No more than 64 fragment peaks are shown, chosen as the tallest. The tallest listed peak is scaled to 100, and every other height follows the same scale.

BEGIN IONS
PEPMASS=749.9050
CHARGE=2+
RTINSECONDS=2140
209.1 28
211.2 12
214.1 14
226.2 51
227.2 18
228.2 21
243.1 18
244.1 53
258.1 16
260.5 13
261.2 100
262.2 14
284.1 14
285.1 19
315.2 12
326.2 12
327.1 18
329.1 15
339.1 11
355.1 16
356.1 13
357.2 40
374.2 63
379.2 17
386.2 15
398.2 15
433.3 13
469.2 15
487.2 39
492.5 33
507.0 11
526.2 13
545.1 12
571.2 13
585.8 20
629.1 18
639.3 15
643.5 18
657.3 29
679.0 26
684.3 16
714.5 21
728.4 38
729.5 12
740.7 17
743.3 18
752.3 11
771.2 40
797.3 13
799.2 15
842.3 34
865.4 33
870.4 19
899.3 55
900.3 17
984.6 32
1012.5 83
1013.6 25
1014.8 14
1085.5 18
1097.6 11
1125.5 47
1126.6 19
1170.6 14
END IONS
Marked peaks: y2+ 261.2, y3+ 374.2, y4+ 487.2, y6+ 657.3, y7+ 728.4, y8+ 865.4, y8++ 433.3, y9+ 1012.5, y11+ 1170.6, y11++ 585.8, y12++ 643.5, y13++ 679.0, y14++ 714.5, b3+ 214.1, b4+ 329.1, b8+ 771.2, b9+ 842.3, b10+ 899.3, b12+ 1125.5, y2-H2O+ 243.1, y3-NH3+ 357.2, y6-H2O+ 639.3, b6-H2O+ 469.2, a8+ 743.3, b5+ or b8++ 386.2, y9++ or b11++ 507.0, y7+ 13C 729.5, b10+ 13C 900.3, y9+ 13C 1013.6, b12+ 13C 1126.6
Top candidate: AAADGTFHAGIILNK
Reliability: 0.99
Other contenders: none
PTMs: none
Molecular formula: C67H107N19O20
Theoretical neutral mass: 1497.7940 Da
Precursor error: +1.0 ppm
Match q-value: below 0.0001
Protein's organism: Bacillus subtilis
Order not shown by the fragments: G5-T6, N14-K15

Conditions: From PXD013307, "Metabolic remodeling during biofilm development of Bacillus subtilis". The material is from Bacillus subtilis subsp. subtilis NCIB 3610 = ATCC 6051 = DSM 10. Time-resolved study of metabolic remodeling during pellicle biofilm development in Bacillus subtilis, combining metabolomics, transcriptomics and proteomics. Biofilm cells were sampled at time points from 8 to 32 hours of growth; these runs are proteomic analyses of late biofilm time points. Experimental condition: strain: NCIB 3610; material: pellicle biofilm cells; time: 32 h. enzyme=trypsin. Fragmentation method: HCD. Fragments were measured at unit resolution, so match them within 0.5 m/z.